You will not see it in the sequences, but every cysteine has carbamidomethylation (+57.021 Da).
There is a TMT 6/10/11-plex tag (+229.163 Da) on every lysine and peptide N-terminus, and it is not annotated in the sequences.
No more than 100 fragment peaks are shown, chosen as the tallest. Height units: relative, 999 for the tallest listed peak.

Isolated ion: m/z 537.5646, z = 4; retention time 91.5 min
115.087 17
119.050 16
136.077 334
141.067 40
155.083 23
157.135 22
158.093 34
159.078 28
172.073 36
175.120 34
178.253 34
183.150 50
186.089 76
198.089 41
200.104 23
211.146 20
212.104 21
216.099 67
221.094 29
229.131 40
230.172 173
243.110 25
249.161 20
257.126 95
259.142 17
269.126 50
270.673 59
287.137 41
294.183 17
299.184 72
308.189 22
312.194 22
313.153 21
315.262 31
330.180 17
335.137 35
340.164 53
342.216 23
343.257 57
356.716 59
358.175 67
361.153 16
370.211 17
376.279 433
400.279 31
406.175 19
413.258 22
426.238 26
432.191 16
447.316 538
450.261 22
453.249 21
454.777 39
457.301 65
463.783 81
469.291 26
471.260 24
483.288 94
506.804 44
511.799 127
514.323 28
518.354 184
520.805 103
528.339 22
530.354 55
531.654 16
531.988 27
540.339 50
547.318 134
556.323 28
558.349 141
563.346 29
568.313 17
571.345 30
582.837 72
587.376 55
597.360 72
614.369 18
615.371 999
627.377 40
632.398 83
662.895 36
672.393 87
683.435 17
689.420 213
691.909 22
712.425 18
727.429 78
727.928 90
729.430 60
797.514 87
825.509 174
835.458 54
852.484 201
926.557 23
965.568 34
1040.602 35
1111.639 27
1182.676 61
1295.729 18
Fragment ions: 376.28 is y1, 447.32 is y2, 518.35 is y3, 632.40 is y4, 689.42 is y5, 852.48 is y6, 965.57 is y7, 483.29 is y7²⁺, 582.84 is y10²⁺, 343.26 is b1, 400.28 is b2, 457.30 is b3, 558.35 is b4, 615.37 is b5, 712.43 is b6, 825.51 is b7, 926.56 is b8, 1040.60 is b10, 1111.64 is b11, 1182.68 is b12, 308.19 is y4-NH3²⁺, 672.39 is y5-NH3, 835.46 is y6-NH3, 540.34 is b4-H2O, 597.36 is b5-H2O, 315.26 is a1, 530.35 is a4, 587.38 is a5, 797.51 is a7, 141.07 is GT-H2O internal, 155.08 is GP internal, 158.09 is NA-CO internal, 159.08 is GT internal, 172.07 is GN internal, 183.15 is PL-CO internal, 186.09 is NA internal, 198.09 is GGT-H2O internal, 200.10 is GAA internal, 211.15 is PL internal, 216.10 is GGT internal, 221.09 is YG internal, 243.11 is GNA internal, 257.13 is NAA internal, 287.14 is TGGA internal, 294.18 is PLT-H2O internal, 312.19 is PLT internal, 313.15 is GTGP internal, 335.14 is YGN internal, 406.18 is YGNA internal, 426.24 is PLTGG internal, 136.08 is Imm-Y, 230.17 is tag ion
Candidate: IGGTGPLTGGAAIYGNAAK
Confidence in the match: near certain
Modifications: only the fixed ones; Formula: C90[13C]8H161N23[15N]2O28; Calculated monoisotopic mass: 2146.2152 Da; Error: +6.6 ppm; Bonds covered: 18 of 18; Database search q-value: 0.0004; Protein: Extracellular ligand-binding receptor (Dhaf_4926, B8G0I4); Position in protein: 49-67; Organism: Desulfitobacterium hafniense; Observed mass: 2146.229 Da

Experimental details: Sample species: Desulfitobacterium hafniense DCB-2. Sample details: strain: DCB-2; material: cells; extract: OFF-Gel peptide fraction; fraction: 12. Enzyme: trypsin. Mass spectrometer Orbitrap Fusion Lumos, fragmentation HCD.